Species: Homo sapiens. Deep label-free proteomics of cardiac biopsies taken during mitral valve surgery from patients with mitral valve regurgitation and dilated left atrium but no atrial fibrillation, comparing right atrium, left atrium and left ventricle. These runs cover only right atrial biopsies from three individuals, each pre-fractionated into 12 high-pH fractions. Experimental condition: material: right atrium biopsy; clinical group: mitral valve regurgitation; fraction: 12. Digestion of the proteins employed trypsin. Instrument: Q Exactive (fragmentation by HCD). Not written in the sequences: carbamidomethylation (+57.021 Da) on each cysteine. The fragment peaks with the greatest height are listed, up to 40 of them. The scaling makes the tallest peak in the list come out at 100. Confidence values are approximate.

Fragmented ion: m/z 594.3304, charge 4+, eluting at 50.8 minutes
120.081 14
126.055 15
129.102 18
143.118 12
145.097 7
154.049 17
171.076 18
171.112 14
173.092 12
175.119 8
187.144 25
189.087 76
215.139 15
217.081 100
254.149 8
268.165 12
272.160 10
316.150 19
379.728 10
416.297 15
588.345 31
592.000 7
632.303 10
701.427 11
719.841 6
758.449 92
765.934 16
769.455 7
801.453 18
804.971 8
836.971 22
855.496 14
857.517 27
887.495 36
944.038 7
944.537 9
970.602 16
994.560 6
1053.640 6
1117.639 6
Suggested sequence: SEVATLTAAGKEVM[Oxidation]LVGIGDKIR
Match confidence: 0.99
Other candidates: -
Modified residues: oxidation on M14; Precursor error: -0.5 ppm; Explained intensity: 86%; Bond coverage: 16 of 22; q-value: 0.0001; Protein match: ATP synthase F(1) complex subunit gamma, mitochondrial (ATP5F1C, P36542); Position in protein: 116-138; Species: Homo sapiens; Order not shown by the fragments: S1-E2, G10-V13, G19-D20, K21-I22
Peak assignments: 143.118 is int(VA-28), 145.097 is int(AT-28), 171.112 is int(VA), 173.092 is int(AT), 175.119 is y_1, 187.144 is int(TL-28), 189.087 is a_2, 215.139 is int(TL), 217.081 is b_2, 254.149 is int(VAT-18), 272.160 is int(VAT), 316.150 is b_3, 379.728 is y_7(2+), 416.297 is y_3, 588.345 is y_5, 592.000 is y_17(3+), 701.427 is y_6, 758.449 is y_7, 765.934 is y_14(2+), 769.455 is y_15-64(2+), 801.453 is y_15(2+), 804.971 is y_16-64(2+), 836.971 is y_16(2+), 855.496 is y_17-64(2+), 857.517 is y_8, 887.495 is y_17(2+), 944.038 is y_18(2+), 944.537 is y_18(2+) isotope, 970.602 is y_9, 994.560 is y_19(2+), 1053.640 is y_10-64, 1117.639 is y_10